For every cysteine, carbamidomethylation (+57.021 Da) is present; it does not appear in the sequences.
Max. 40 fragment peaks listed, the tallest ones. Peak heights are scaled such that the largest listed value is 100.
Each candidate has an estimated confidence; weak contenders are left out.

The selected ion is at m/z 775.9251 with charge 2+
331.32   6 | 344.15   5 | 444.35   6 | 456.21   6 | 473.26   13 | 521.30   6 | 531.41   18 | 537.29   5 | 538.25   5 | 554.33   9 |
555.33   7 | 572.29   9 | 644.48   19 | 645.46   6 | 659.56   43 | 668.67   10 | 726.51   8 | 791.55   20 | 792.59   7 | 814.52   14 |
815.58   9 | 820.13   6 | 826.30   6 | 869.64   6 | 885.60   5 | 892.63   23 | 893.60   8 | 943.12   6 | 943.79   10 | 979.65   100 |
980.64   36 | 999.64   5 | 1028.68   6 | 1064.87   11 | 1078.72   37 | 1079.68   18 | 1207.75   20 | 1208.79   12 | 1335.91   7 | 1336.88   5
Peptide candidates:
1. TNQEVSTFLSLLAK, secure
Chemical formula: C69H115N17O23
Calculated mass: 1549.8352 Da
Share of listed intensity explained: 79%
Source protein: Uncharacterized protein (mhp385, Q600R9)
Position in protein: 578-591
Protein's organism: Mesomycoplasma hyopneumoniae
Measured neutral mass: 1549.836 Da
Fragment annotation: 331.32 [y3], 344.15 [b3], 444.35 [y4], 456.21 [b4-17], 473.26 [b4], 531.41 [y5], 554.33 [b5-18], 572.29 [b5], 644.48 [y6], 645.46 [y6 13C], 659.56 [y12-18^2 or b6], 668.67 [y12^2], 791.55 [y7], 792.59 [y7 13C], 892.63 [y8], 893.60 [y8 13C], 979.65 [y9], 980.64 [y9 13C], 1078.72 [y10], 1079.68 [y10 13C], 1207.75 [y11], 1208.79 [y11 13C], 1335.91 [y12], 1336.88 [y12 13C]

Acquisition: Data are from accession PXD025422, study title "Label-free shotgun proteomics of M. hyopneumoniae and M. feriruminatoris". Species listed for the study: Mesomycoplasma hyopneumoniae 232 and Mycoplasma feriruminatoris. Experimental condition: strain: 232; material: cells; medium: Hayflick medium without glucose with 0.5% sodium pyruvate; time: 48 h growth. Enzyme used for proteolysis: trypsin. Instrument: LTQ Orbitrap Velos, CID. The fragment scans are low resolution (about ±0.5 m/z).